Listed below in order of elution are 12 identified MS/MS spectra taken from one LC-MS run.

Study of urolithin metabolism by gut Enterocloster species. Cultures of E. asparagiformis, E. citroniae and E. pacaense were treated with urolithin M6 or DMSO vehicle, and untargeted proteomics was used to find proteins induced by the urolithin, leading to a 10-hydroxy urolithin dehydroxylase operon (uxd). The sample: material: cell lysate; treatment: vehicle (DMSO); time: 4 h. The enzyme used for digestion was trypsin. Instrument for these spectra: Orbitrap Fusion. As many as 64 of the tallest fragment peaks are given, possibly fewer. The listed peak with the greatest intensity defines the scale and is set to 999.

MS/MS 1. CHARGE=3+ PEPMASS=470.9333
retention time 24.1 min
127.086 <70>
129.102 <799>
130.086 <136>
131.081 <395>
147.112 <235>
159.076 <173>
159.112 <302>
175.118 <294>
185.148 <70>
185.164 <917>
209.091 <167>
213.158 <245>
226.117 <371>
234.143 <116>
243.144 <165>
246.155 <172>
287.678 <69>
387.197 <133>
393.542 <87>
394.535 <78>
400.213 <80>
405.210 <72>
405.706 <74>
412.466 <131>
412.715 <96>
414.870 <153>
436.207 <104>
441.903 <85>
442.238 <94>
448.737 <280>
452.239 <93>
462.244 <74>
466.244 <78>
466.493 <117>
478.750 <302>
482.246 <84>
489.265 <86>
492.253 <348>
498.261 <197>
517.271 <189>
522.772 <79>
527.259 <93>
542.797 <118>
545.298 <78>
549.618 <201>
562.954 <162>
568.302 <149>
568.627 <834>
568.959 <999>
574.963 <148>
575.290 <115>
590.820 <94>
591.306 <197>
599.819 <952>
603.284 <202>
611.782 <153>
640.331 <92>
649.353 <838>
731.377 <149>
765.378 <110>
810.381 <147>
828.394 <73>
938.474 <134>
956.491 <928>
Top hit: LVNKPQKGHFDK (0.99)
Mods: none
Precursor neutral mass: 1409.778 Da
Stretches of unproven order: P5-Q6, G8-D11
Explained peaks:
129.102  y1-H2O
130.086  y1-NH3
147.112  y1
185.164  a2
213.158  b2
400.213  y10+++
478.750  y8++
542.797  y9++
590.820  y10-H2O++
591.306  y10-NH3++
599.819  y10++
603.284  y5
649.353  y11++
731.377  y6
938.474  y8-H2O
956.491  y8

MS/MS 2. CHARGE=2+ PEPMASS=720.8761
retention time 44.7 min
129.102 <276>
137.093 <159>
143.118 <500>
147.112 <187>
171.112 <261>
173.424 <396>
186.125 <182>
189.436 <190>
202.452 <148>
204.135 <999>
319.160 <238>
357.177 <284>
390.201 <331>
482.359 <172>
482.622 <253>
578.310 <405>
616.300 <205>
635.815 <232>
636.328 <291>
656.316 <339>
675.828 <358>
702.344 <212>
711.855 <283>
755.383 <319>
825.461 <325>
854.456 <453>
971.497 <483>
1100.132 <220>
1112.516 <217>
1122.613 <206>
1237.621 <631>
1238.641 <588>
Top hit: AVDAIARQPEADGK (0.99)
Mods: none
Precursor neutral mass: 1439.738 Da
Stretches of unproven order: A1-V2, A6-Q8, P9-E10
Explained peaks:
129.102  y1-H2O
143.118  a2
147.112  y1
171.112  b2
186.125  y2-H2O
204.135  y2
319.160  y3
357.177  b4
390.201  y4
578.310  y11++
616.300  y6
635.815  y12++
825.461  b8
971.497  y9
1237.621  b12

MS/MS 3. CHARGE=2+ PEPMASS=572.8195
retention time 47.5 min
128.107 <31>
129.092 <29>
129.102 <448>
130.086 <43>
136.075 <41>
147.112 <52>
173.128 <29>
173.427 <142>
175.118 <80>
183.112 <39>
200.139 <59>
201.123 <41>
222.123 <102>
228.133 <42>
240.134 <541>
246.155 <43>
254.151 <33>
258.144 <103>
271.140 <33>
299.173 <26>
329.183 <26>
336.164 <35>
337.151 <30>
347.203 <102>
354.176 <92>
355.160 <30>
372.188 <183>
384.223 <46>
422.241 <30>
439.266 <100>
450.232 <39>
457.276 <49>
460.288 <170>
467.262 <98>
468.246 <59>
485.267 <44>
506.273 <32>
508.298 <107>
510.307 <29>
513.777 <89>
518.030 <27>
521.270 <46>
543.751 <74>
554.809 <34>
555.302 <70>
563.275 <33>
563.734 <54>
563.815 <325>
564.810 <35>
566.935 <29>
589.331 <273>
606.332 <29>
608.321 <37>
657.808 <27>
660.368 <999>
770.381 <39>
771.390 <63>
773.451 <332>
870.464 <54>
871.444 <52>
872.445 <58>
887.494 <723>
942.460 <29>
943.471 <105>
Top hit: EKNIAEITAR (0.99)
Mods: none
Precursor neutral mass: 1143.624 Da
Stretches of unproven order: none
Explained peaks:
175.118  y1
200.139  NI-CO internal
228.133  NI internal
240.134  b2-H2O
246.155  y2
258.144  b2
299.173  NIA internal
347.203  y3
354.176  b3-H2O
355.160  b3-NH3
372.188  b3
457.276  a4
460.288  y4
467.262  b4-H2O
468.246  b4-NH3
485.267  b4
508.298  y9++
563.815  precursor-H2O++
589.331  y5
660.368  y6
773.451  y7
870.464  y8-NH3
887.494  y8

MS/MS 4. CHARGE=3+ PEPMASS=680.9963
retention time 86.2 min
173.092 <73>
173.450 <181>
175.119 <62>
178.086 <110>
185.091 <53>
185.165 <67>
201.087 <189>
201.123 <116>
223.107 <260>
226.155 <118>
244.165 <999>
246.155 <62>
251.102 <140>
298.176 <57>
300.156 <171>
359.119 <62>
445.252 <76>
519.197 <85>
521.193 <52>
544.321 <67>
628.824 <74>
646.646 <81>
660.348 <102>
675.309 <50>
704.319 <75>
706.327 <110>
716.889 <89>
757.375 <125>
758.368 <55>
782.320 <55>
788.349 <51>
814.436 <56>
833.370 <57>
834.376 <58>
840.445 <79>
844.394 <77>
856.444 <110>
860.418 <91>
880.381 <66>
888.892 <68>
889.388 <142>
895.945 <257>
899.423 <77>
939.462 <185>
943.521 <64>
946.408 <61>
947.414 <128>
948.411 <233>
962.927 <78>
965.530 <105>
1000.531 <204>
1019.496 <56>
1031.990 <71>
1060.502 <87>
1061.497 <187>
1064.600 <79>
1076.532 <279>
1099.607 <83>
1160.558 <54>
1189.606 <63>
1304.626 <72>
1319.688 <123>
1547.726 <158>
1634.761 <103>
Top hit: YSGGEDIGYVGEVEKVDPK (0.90)
Mods: none
Precursor neutral mass: 2039.967 Da
Stretches of unproven order: G3-D6, G8-Y9, E12-D17, P18-K19
Explained peaks:
223.107  a2
226.155  y2-H2O
244.165  y2
251.102  b2
359.119  GGED internal
660.348  y12++
716.889  y13++
895.945  y17++
899.423  b17++
939.462  y18++
943.521  y8
1000.531  y9
1099.607  y10
1319.688  y12

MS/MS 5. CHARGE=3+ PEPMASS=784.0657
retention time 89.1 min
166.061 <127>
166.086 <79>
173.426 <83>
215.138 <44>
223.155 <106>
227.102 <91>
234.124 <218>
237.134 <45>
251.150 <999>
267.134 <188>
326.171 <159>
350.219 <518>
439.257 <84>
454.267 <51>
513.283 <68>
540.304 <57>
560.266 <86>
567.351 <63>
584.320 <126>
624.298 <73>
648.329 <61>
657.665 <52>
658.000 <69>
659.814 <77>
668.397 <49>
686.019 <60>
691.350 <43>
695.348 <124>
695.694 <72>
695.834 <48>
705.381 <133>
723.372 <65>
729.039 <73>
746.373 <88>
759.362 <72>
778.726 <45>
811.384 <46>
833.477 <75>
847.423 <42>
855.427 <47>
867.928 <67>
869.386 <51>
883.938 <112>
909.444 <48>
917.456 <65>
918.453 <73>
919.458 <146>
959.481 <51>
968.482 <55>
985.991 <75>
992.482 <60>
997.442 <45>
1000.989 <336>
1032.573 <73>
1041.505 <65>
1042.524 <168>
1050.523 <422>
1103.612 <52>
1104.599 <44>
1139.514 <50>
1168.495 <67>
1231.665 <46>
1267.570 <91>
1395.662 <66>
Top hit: LHVYAGPDHEQAAQKPEVLTF (0.99)
Mods: none
Precursor neutral mass: 2349.175 Da
Stretches of unproven order: P7-E10, A13-Q14, P16-V18
Explained peaks:
166.086  y1
215.138  LT internal
223.155  a2
227.102  PE internal
237.134  HV internal
251.150  b2
267.134  y2
326.171  PEV internal
350.219  b3
439.257  PEVL internal
454.267  KPEV internal
513.283  b4
540.304  PEVLT internal
560.266  b10++
584.320  b5
624.298  b11++
659.814  b12++
705.381  y6
746.373  y20+++
759.362  b14++
833.477  y7
855.427  y15++
883.938  y16++
919.458  y17++
985.991  b18++
992.482  y18-NH3++
1000.989  y18++
1032.573  y9
1042.524  b19++
1050.523  y19++
1103.612  y10
1231.665  y11

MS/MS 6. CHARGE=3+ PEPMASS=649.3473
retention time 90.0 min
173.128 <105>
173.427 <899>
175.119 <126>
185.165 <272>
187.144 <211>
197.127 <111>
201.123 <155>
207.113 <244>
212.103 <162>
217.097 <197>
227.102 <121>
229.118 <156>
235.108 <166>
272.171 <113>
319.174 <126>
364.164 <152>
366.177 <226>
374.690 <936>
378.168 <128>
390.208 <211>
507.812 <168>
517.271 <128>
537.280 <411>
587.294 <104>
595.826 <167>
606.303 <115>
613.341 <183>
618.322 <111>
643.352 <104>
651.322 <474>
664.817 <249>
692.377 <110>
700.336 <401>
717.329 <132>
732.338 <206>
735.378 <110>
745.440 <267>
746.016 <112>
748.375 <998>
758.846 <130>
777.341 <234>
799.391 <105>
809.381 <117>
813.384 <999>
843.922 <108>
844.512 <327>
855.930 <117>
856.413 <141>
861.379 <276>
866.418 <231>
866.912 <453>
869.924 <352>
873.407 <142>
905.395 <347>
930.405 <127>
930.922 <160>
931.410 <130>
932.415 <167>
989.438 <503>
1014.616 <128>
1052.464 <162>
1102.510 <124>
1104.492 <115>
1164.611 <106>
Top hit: LRC[+58.0055]SVDEAGLVDEKLLK (0.90)
Precursor neutral mass: 1945.020 Da
Explained peaks:
187.144  y3++
507.812  y9++
643.352  precursor-H2O+++
732.338  b6
745.440  y6
843.922  b15++
844.512  y7
861.379  b7
932.415  b8
989.438  b9
1014.616  y9
1102.510  b10

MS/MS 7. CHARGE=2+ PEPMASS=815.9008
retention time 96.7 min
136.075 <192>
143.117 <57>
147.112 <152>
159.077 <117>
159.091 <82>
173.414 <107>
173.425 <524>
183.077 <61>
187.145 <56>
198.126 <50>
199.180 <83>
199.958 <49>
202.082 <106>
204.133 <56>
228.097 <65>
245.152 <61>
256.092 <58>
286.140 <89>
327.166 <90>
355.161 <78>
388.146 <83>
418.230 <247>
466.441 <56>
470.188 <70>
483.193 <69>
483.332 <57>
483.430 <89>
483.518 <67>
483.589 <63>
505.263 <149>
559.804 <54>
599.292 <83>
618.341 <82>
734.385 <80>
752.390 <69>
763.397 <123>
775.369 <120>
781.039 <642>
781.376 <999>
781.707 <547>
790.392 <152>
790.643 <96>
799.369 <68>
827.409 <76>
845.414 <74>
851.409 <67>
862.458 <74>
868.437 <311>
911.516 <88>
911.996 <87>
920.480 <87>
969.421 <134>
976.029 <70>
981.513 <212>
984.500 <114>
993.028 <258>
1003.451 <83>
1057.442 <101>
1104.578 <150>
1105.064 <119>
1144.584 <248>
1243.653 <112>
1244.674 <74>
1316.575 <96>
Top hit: SNGEVYLSYISPSSK (0.99)
Mods: none
Precursor neutral mass: 1629.787 Da
Stretches of unproven order: S1-N2, G3-E4, S8-Y9, P12-S14
Explained peaks:
136.075  imm(Y)
147.112  y1
202.082  b2
286.140  GEV internal
388.146  b4
418.230  y4
470.188  b5-NH3
505.263  y5
618.341  y6
763.397  y7-H2O
851.409  y8-NH3
868.437  y8
981.513  y9
1144.584  y10
1243.653  y11

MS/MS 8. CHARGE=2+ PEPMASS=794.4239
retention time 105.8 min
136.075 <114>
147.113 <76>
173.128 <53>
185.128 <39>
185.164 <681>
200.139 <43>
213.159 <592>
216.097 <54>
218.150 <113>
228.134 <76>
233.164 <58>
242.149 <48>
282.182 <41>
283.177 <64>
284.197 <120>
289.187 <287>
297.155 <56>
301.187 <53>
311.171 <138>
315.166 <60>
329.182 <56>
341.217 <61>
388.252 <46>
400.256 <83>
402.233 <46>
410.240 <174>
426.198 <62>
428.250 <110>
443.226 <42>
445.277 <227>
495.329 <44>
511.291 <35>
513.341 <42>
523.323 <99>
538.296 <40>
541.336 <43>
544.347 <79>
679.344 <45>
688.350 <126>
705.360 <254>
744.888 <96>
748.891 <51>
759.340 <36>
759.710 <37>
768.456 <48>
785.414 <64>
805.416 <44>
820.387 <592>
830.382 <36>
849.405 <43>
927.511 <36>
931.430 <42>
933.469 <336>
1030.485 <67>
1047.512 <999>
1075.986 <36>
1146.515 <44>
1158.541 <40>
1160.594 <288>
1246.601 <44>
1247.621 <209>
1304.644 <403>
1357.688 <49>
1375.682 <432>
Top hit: VLAGSINLDC[+58.0055]VGVAAK (0.90)
Precursor neutral mass: 1586.833 Da
Explained peaks:
147.113  y1
185.128  LA internal
185.164  a2
200.139  y2-H2O
213.159  b2
216.097  AGS internal
218.150  y2
228.134  IN internal
242.149  LAG internal
284.197  b3
289.187  y3
297.155  SIN-H2O internal
315.166  SIN internal
329.182  LAGS internal
341.217  b4
388.252  y4
400.256  a5
410.240  b5-H2O
428.250  b5
445.277  y5
513.341  a6
523.323  b6-H2O
541.336  b6
544.347  y6
679.344  y14-H2O++
688.350  y14++
705.360  y7
744.888  y15++
768.456  b8
785.414  precursor-H2O++
820.387  y8
933.469  y9
1030.485  y10-NH3
1047.512  y10
1160.594  y11
1247.621  y12
1304.644  y13
1357.688  y14-H2O
1375.682  y14

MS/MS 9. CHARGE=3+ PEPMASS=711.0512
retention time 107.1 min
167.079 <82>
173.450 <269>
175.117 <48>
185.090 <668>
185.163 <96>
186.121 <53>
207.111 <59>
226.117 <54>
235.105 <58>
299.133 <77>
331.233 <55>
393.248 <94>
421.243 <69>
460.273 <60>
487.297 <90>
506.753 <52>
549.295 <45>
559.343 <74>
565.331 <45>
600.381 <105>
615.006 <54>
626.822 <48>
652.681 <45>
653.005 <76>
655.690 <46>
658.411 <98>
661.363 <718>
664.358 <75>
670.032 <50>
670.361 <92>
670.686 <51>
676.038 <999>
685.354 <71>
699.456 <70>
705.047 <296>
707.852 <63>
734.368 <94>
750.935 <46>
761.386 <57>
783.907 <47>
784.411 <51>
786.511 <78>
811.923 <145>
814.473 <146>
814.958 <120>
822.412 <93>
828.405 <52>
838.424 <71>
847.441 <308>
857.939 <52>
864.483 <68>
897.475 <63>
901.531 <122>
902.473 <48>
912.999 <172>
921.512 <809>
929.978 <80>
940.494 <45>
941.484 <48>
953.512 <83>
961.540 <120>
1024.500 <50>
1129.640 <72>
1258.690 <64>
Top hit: QPLVATETSDKFDVLVNVR (0.99)
Mods: none
Precursor neutral mass: 2130.132 Da
Stretches of unproven order: Q1-P2, L3-V4, E7-K11, V16-V18
Explained peaks:
175.117  y1
226.117  b2
421.243  b4-NH3
487.297  y4
600.381  y5
699.456  y6
705.047  precursor-H2O+++
707.852  b13-H2O++
761.386  y13++
811.923  y14++
814.473  y7
838.424  y15-H2O++
847.441  y15++
953.512  y17++
961.540  y8
1024.500  b10-H2O

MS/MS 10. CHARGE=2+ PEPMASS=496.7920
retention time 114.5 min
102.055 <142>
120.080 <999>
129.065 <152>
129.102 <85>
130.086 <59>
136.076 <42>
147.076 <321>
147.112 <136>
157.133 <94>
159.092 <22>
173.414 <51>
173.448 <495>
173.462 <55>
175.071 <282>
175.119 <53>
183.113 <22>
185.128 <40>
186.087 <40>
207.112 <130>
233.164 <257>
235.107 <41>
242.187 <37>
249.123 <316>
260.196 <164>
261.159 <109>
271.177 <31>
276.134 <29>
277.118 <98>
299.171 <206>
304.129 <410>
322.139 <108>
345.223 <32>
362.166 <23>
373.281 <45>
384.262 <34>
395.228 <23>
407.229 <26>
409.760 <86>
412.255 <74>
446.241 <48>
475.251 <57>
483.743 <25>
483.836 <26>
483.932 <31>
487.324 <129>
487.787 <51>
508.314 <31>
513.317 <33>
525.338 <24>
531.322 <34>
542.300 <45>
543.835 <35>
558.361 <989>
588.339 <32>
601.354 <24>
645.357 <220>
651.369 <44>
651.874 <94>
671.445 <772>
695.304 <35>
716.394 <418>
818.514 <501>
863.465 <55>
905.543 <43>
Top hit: SSFLANILK (0.99)
Mods: none
Precursor neutral mass: 991.569 Da
Stretches of unproven order: none
Explained peaks:
120.080  imm(F)
129.102  y1-H2O
130.086  y1-NH3
147.076  a2
147.112  y1
157.133  LA-CO internal
175.071  b2
185.128  LA internal
186.087  AN internal
207.112  SF-CO internal
233.164  FL-CO internal
235.107  SF internal
242.187  y2-H2O
260.196  y2
261.159  FL internal
299.171  LAN internal
304.129  b3-H2O
322.139  b3
373.281  y3
409.760  y7++
412.255  LANI internal
446.241  FLAN internal
487.324  y4
487.787  precursor-H2O++
558.361  y5
671.445  y6
818.514  y7
905.543  y8

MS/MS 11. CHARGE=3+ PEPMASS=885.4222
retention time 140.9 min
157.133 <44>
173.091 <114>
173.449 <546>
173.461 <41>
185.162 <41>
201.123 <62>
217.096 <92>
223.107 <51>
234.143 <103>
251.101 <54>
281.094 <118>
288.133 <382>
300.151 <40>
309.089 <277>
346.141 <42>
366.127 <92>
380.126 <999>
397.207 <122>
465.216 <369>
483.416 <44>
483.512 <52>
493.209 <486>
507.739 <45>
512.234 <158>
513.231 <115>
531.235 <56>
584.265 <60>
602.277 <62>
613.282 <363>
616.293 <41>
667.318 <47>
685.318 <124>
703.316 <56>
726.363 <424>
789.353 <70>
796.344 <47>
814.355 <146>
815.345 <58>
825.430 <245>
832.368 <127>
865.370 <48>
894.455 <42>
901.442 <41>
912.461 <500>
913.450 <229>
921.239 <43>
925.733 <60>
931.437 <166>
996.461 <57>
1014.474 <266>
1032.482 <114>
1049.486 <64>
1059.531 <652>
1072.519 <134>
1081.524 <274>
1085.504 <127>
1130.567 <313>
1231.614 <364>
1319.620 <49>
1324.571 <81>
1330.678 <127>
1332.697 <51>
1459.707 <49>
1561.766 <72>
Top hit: FC[+58.0055]AIPSTSGTATEVTAFSVITDYSK (0.90)
Precursor neutral mass: 2653.245 Da
Explained peaks:
173.091  TA internal
201.123  VT internal
223.107  YS-CO internal
234.143  y2
251.101  YS internal
281.094  a2
309.089  b2
346.141  C[+58.0055]AI internal
366.127  DYS internal
380.126  b3
397.207  y3
465.216  a4
493.209  b4
512.234  y4
531.235  PSTSGT internal
613.282  y5
726.363  y6
825.430  y7
865.370  b8
894.455  y8-H2O
912.461  y8
1059.531  y9
1072.519  y21-H2O++
1081.524  y21++
1130.567  y10
1231.614  y11
1324.571  b13
1330.678  y12

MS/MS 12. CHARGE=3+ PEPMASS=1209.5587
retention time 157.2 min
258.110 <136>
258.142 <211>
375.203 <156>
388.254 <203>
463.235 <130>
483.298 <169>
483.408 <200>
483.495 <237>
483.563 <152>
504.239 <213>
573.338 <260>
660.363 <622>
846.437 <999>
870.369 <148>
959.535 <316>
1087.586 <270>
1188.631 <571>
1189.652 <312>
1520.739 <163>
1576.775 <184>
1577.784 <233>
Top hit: VFQEVNEAFDDETYYTVGC[+58.0055]GITQIWSGQLQK (0.90)
Precursor neutral mass: 3625.654 Da
Explained peaks:
258.110  QE internal
258.142  y2-NH3
375.203  b3
388.254  y3
504.239  b4
573.338  y5
660.363  y6
846.437  y7
959.535  y8
1087.586  y9
1188.631  y10
1576.775  y14
1577.784  y14 M+1